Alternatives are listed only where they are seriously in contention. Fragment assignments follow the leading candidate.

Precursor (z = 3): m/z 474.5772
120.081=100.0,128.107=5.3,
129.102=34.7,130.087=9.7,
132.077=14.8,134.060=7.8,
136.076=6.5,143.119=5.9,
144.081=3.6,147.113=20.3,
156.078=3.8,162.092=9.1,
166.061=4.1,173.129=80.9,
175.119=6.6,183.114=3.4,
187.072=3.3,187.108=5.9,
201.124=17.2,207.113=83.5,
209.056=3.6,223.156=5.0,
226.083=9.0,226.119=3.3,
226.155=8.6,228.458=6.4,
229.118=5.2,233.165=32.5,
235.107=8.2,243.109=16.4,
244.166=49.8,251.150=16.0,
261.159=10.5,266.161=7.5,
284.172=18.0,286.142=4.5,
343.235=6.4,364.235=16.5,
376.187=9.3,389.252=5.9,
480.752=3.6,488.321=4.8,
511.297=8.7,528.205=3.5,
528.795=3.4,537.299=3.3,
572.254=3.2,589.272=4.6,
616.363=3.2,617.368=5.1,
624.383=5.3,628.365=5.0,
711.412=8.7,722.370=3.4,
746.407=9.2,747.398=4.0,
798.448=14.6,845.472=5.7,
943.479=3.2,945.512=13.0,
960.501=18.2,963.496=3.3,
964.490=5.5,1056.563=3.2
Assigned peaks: {"147.113": "y_1", "284.172": "y_2", "511.297": "y_4", "624.383": "y_5", "711.412": "y_6", "798.448": "y_7", "945.512": "y_8", "537.299": "y_9++", "235.107": "b_2", "129.102": "y_1-H2O", "130.087": "y_1-NH3", "266.161": "y_2-H2O", "1056.563": "y_9-NH3", "207.113": "a_2", "120.081": "imm(F)"}
What it could be:
- SFNQFSSLNIHK	confident
Modified residues: none
Elemental formula: C64H96N18O19
Precursor mass error: -0.1 ppm
Bonds covered: 9 of 11
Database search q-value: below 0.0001
From protein: Zinc finger protein 107 (ZNF107, Q9UII5)
Position in protein: 728-739
Order taken from the database: S1-F2, N9-I10
Likely also present: ILHLQGEGDIVPK, 3+, precursor 473.60. Ions: y_2 244.166, y_3 343.235, b_3 364.235, y_6 628.365, b_9 963.496

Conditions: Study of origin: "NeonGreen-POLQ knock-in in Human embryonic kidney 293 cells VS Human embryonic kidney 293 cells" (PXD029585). The sample material stems from Homo sapiens. Sample details: strain: HEK-293T; material: nuclear extract; extract: mNeonGreen-Trap immunoprecipitation. Digestion enzyme: trypsin. Peptides were fragmented with HCD and the spectra were recorded on Orbitrap Exploris 480.